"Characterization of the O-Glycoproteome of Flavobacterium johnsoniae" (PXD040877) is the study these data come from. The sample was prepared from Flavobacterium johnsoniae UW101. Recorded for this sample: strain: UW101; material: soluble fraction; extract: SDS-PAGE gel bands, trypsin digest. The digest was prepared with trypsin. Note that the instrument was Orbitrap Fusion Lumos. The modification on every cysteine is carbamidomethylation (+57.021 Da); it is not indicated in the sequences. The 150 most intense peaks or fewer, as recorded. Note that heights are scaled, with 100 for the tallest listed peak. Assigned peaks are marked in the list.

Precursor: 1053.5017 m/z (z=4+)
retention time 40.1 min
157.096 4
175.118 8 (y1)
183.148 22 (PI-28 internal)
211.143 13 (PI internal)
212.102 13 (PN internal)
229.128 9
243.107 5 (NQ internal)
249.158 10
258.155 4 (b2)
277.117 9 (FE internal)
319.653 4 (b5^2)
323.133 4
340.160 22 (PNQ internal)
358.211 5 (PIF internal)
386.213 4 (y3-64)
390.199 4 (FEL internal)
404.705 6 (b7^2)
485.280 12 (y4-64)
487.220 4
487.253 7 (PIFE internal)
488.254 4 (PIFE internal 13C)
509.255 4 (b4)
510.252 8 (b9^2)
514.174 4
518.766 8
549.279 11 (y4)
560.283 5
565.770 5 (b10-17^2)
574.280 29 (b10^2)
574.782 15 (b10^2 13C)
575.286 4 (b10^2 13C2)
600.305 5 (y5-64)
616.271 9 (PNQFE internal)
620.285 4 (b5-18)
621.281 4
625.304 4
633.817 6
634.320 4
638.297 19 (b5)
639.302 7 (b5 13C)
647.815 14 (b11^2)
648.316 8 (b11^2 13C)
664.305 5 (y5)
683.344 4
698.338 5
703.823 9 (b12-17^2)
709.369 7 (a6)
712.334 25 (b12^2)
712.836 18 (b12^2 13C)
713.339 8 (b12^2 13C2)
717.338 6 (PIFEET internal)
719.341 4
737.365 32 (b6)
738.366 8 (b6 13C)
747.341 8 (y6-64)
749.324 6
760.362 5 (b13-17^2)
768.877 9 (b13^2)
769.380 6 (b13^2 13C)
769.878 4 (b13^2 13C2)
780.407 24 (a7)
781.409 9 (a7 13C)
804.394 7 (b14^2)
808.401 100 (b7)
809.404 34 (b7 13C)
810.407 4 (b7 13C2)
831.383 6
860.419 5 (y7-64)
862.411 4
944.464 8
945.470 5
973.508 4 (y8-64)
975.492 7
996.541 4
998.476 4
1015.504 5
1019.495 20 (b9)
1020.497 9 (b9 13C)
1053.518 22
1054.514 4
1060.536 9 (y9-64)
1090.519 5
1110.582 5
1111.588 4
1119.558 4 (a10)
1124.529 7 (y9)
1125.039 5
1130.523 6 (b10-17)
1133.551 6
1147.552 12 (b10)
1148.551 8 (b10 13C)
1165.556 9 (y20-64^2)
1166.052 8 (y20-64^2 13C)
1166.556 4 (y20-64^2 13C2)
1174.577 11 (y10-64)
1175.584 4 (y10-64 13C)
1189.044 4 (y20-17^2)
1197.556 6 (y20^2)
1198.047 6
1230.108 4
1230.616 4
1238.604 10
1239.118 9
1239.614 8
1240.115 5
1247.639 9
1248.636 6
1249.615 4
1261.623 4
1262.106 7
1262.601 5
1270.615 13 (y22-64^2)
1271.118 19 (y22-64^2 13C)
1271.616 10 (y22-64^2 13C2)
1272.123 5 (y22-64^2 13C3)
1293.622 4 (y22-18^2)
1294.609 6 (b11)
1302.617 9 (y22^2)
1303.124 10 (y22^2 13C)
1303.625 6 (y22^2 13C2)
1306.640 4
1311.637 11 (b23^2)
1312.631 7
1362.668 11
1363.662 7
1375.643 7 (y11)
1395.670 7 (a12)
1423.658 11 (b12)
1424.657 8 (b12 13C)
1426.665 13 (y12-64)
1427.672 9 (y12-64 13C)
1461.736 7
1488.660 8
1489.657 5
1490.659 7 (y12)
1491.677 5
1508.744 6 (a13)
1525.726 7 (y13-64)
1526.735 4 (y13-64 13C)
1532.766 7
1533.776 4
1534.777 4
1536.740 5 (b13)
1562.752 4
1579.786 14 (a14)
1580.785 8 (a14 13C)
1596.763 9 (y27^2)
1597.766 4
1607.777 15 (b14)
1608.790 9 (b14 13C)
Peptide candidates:
- TRHNEVAPNQFELAPIFEETNLAVDHNSLLM[Oxidation]DVM[Oxidation]QR: 99%
Molecular formula: C181H284N52O60S2
Error: -10.3 ppm
Explained intensity: 74%
Bonds covered: 19 of 35
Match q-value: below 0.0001
From protein: Glutamine synthetase, catalytic region (Fjoh_2345, A5FHE2)